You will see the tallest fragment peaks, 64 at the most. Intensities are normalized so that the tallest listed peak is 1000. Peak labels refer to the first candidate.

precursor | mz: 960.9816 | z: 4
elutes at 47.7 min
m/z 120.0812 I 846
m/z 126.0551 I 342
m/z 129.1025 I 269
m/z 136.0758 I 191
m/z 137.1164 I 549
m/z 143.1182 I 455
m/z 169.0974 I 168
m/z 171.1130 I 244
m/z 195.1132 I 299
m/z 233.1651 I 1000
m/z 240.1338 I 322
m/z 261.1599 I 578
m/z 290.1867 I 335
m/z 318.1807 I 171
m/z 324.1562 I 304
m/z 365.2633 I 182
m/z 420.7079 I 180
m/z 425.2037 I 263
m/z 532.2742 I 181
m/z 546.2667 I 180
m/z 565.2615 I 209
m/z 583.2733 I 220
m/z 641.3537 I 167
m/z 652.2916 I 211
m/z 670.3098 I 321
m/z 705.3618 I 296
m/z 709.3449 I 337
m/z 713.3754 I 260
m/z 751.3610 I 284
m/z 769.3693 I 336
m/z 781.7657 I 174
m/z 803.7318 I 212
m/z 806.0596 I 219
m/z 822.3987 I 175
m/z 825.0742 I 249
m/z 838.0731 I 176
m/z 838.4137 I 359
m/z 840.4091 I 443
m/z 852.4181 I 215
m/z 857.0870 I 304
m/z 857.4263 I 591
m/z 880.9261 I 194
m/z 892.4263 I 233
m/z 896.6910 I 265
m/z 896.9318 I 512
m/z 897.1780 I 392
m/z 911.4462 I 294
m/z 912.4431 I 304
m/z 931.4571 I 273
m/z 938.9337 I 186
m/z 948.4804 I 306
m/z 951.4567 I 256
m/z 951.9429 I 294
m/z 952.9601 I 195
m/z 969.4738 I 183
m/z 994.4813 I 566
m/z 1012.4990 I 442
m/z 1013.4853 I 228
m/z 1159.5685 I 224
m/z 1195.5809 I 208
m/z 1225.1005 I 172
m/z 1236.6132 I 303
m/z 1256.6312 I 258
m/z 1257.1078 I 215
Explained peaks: 705.3618 (y6+); 948.4804 (y8+ +DK); 1159.5685 (y24++); 1256.6312 (y26++ +PP); 838.0731 (y26+++); 261.1599 (b2+ +IF); 129.1025 (y1-H2O+); 931.4571 (y8-NH3+); 969.4738 (b9-H2O+); 233.1651 (a2+); 240.1338 (int(APA)); 120.0812 (imm. F); 838.4137 (y26+++ isotope)
Leading candidate: IFPPE[+57.0215]TSASVAATPPPSTASAPAAVNSSASADKPLSNM[+15.9949]K [less likely, 15%]; [+57.0215]-IFPPETSASVAATPPPSTASAPAAVNSSASADKPLSNM[+15.9949]K [less likely, 10%]; none of these [more likely than not, 75%]
Precursor neutral mass: 3839.897 Da

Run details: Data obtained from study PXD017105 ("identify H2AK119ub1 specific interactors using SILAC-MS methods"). The origin of the sample is Homo sapiens. The sample: strain: HEK293T; material: nuclear extract pull-down; extract: mononucleosome pull-down, in-gel digest; bait: H2AK119ub1 mononucleosome and unmodified H2A mononucleosome mixed. Proteins were proteolysed with trypsin. Spectra from Q Exactive, fragmentation method HCD.